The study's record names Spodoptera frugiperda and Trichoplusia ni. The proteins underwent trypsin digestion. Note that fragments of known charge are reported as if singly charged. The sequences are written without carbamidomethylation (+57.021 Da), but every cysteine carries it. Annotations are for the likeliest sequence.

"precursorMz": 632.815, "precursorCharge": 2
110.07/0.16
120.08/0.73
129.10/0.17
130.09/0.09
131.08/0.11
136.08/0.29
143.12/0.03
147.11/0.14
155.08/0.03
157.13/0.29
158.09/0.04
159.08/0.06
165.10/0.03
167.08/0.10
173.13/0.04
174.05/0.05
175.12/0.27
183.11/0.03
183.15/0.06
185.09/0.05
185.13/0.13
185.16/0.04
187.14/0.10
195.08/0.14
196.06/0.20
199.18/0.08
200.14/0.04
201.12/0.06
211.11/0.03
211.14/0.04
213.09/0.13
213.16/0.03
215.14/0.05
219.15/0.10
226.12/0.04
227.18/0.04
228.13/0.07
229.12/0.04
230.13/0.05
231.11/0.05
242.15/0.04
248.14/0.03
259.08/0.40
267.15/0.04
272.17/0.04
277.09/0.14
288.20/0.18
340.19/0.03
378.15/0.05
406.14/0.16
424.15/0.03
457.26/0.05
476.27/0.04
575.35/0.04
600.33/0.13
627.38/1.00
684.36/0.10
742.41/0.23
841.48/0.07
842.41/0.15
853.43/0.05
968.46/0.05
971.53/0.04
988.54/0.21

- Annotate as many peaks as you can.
  120.08: imm. F, 158.09: y1-NH3, 175.12: y1, 183.15: int(PI-CO), 211.14: int(PI), 213.09: b2-CH4SO, 259.08: b2-H2O, 277.09: b2, 288.20: y2, 340.19: int(PIE), 406.14: b3-H2O, 424.15: b3, 627.38: y5, 742.41: y6, 841.48: y7, 971.53: y8-NH3, 988.54: y8

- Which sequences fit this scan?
  EM[Oxidation]FVDPIELR
ID confidence: 99%
Alternatives: n/a

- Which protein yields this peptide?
  Zinc finger protein 543-like (LOC118278922, A0A9R0E6C6, Spodoptera frugiperda), residues 253 to 262 (shared; other genes: 2).

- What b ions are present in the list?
  b2 and b3.